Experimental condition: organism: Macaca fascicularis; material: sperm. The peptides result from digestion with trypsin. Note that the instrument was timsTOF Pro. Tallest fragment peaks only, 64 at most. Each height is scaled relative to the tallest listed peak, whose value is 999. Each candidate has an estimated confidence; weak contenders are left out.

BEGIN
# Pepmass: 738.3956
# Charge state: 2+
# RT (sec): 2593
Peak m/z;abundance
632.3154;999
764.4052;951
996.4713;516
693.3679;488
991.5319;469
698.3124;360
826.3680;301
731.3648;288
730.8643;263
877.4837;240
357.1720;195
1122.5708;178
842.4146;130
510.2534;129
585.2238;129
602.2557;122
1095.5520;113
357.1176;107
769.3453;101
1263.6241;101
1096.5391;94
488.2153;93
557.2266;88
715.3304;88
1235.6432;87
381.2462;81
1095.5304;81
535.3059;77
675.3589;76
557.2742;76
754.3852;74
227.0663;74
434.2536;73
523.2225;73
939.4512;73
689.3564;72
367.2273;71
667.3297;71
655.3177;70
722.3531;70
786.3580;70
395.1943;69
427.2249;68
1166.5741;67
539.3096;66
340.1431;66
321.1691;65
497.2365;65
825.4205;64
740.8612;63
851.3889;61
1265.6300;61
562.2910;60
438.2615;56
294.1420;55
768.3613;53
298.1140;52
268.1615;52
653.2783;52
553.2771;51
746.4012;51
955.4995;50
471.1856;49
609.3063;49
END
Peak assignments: y4 510.2534 | y6 769.3453 | y7 826.3680 | y8 939.4512 | y9 996.4713 | y10 1095.5304 | y11 1166.5741 | y12 1263.6241 | y12++ 632.3154 | b4 381.2462 | int(PAV) 268.1615 | y10 isotope 1096.5391
Peptide candidates:
#1 VLPAVGIGC[Carbamidomethyl]VAYEK: near certain, 99%
PTMs: carbamidomethylation on C9 | Chemical formula: C67H110N16O19S | Theoretical neutral mass: 1474.7854 Da | Explained intensity: 28% | Bond coverage: 8 of 13 | Precursor neutral mass: 1474.777 Da | Residues whose order the peaks leave open: V1-L2, C9-V10, A11-K14